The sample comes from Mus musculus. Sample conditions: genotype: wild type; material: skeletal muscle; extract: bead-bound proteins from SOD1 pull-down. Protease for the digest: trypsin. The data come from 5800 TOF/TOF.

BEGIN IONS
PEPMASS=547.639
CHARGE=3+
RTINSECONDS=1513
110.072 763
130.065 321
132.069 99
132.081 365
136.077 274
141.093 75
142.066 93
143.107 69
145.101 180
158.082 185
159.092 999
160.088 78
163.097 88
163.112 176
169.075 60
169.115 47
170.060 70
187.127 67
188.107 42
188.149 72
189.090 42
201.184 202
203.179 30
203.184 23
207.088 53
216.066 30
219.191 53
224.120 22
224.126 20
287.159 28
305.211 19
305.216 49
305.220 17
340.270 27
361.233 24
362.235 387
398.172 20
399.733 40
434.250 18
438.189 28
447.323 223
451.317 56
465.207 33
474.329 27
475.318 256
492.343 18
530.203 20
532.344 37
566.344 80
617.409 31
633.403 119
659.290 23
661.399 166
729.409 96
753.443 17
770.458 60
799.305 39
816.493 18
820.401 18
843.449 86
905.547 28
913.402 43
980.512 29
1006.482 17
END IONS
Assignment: (itraq8)-GIWHNYDK(itraq8), 99%
Mods: an iTRAQ 8-plex tag on the N-terminus and an iTRAQ 8-plex tag on K8
Share of listed intensity explained: 54%
Bond coverage: 7 of 7
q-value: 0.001
Protein: Creatine kinase S-type, mitochondrial (Ckmt2, Q6P8J7)
Species: Mus musculus
Measured neutral mass: 1639.895 Da
Order not shown by the fragments: none
Labelled peaks:
imm H	110.072
imm Y	136.077
imm W	159.092
cleaved tag	305.211
b(1)	362.235
b(4)^2	399.733
internal WHN	438.189
a(2)	447.323
y(1)	451.317
b(2)	475.318
internal HNYD	530.203
y(2)	566.344
a(3)	633.403
b(3)	661.399
y(3)	729.409
y(4)	843.449
y(5)	980.512